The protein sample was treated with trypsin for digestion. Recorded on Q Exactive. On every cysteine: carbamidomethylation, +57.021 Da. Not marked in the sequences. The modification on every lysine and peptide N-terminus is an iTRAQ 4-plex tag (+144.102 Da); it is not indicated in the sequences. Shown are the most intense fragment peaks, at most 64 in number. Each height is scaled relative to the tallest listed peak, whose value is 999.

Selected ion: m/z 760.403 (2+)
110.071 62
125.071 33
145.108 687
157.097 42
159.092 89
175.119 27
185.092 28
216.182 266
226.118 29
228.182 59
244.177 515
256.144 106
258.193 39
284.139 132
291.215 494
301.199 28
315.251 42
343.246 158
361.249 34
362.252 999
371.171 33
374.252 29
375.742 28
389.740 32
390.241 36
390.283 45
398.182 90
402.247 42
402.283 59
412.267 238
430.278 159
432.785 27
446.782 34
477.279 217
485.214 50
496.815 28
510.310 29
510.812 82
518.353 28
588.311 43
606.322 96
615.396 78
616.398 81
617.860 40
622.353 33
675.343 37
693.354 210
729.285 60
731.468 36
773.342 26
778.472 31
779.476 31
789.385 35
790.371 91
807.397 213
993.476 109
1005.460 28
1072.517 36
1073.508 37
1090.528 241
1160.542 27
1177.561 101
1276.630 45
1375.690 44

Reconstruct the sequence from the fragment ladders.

A neutral mass of 1518.791 Da follows from the precursor at m/z 760.403 with charge 2+.

From a start of water plus a proton (19.018), the y ions read from the C-terminal end:
y1 291.215: +272.197 = K(+144.10)
y2 362.252: +71.037 = A
y3 477.279: +115.027 = D
y4 606.322: +129.043 = E
y5 693.354: +87.032 = S
y6 807.397: +114.043 = N
y7 993.476: +186.079 = W
y8 1090.528: +97.052 = P
y9 1177.561: +87.033 = S
y10 1276.630: +99.069 = V
From the final y ion to the full peptide (MH+): 243.17 = V with the terminal +144.10

b fragments, read from the N-terminus, starting with one proton (1.007):
b1 244.177: +243.170 = V with the terminal +144.10
b2 343.246: +99.069 = V
b3 430.278: +87.032 = S

Matched peptide: VVSPWNSEDAK. Calculated mass: 1518.792 Da.

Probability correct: 0.99
Fragment matches: y2+ (362.252); cleaved tag (145.108); b1+ (244.177); y1+ (291.215); a1+ (216.182); y8+ (1090.528); b3-H2O+ (412.267); y3+ (477.279); y6+ (807.397); y5+ (693.354); b3+ (430.278); b2+ (343.246); PW internal (284.139); y7+ (993.476); PW-CO internal (256.144); y9+ (1177.561); y4+ (606.322); y6-NH3+ (790.371); PWN internal (398.182); imm. W (159.092); PWNSED internal (729.285); a3+ (402.283); SPWN internal (485.214); y10+ (1276.630); y4-H2O+ (588.311); SP-CO internal (157.097); a2+ (315.251); y5-H2O+ (675.343); y8-NH3+ (1073.508); y8-H2O+ (1072.517); y6-H2O+ (789.385); SPW internal (371.171); SP internal (185.092); y9-NH3+ (1160.542)